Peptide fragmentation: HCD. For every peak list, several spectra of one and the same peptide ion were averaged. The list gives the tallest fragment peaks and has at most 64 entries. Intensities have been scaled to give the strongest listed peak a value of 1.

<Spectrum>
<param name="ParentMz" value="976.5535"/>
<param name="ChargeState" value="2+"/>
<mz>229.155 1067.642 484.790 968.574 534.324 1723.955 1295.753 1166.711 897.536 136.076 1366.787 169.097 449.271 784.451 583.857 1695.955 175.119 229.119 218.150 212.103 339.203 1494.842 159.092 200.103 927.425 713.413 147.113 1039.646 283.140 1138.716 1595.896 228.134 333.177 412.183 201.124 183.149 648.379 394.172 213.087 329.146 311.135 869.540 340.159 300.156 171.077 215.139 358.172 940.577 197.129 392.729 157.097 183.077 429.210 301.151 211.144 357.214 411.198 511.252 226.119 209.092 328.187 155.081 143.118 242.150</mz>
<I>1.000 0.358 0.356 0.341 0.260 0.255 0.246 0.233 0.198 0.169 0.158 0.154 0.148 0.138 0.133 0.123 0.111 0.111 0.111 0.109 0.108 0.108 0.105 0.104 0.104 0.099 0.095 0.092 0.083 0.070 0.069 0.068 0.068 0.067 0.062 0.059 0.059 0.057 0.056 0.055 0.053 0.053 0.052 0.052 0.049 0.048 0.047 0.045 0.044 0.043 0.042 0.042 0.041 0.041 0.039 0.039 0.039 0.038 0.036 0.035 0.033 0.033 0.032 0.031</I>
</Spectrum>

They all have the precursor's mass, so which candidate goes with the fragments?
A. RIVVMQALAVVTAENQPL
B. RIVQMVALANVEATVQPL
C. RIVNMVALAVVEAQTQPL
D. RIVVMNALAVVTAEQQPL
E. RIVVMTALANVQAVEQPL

(C)
b and y ions that find a matching peak: 4 for A, 4 for B, 17 for C, 13 for D and 5 for E.

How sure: 99%
Matched peaks: 229.155 is y2, 357.214 is y3, 713.413 is b6, 784.451 is b7, 897.536 is b8, 968.574 is b9, 484.790 is b9 2+, 1067.642 is b10, 534.324 is b10 2+, 1166.711 is b11, 583.857 is b11 2+, 1295.753 is b12, 648.379 is b12 2+, 1366.787 is b13, 1494.842 is b14, 1595.896 is b15, 1723.955 is b16, 211.144 is y2-H2O, 339.203 is y3-H2O, 869.540 is a8, 940.577 is a9, 1039.646 is a10, 1138.716 is a11, 1695.955 is a16, 200.103 is int. AQ, 201.124 is int. VE-CO, 226.119 is int. QP, 229.119 is int. VE, 283.140 is int. AQT-H2O, 300.156 is int. VEA, 301.151 is int. AQT, 311.135 is int. EAQ-H2O, 328.187 is int. VVE, 329.146 is int. EAQ, 340.159 is int. QTQ-H2O, 358.172 is int. QTQ, 429.210 is int. AQTQ